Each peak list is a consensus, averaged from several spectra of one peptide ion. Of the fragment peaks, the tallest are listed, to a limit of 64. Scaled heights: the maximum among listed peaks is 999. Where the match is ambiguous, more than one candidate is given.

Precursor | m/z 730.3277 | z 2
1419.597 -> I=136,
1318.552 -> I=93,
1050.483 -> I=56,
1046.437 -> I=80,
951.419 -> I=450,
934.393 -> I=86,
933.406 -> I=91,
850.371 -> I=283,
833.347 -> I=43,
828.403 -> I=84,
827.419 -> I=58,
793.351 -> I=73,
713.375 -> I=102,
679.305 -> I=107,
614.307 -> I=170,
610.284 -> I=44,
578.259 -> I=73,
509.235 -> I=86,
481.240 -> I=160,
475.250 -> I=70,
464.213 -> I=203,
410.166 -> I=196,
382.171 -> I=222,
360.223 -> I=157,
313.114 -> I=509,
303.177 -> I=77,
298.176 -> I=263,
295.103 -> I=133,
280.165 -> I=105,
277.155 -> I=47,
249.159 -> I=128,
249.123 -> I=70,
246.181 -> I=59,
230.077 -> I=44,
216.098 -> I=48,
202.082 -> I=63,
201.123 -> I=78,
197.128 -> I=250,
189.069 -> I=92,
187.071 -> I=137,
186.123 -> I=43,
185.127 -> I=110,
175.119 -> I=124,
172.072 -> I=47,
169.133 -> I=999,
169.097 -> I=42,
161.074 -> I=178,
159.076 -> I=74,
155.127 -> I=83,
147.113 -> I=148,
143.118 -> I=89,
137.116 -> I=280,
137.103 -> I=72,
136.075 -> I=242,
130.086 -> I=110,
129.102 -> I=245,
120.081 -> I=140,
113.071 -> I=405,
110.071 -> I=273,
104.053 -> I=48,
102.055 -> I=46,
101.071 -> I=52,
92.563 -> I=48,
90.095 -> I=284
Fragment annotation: y1 at 147.113, y2 at 246.181, y3 at 360.223, y4 at 475.250, y5 at 578.259, y6 at 679.305, y7 at 793.351, y8 at 850.371, y9 at 951.419, y10 at 1050.483, b3 at 313.114, b4 at 410.166, b5 at 509.235, b6 at 610.284, y1-H2O at 129.102, y1-NH3 at 130.086, y8-NH3 at 833.347, y9-H2O at 933.406, y9-NH3 at 934.393, b3-H2O at 295.103, a4 at 382.171, a5 at 481.240, int PVT-H2O at 280.165, int PVT at 298.176
Proposed peptide: E[Glu->pyro-Glu]SNPVTGNTCDNVK (very strong, 99%)
PTMs: cyclisation to pyroglutamate on E1
Explained intensity: 40%
Bond coverage: 11 of 13
Order taken from the database: E1-N3

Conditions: The specimen is from Escherichia coli. The peptide ions were fragmented by HCD.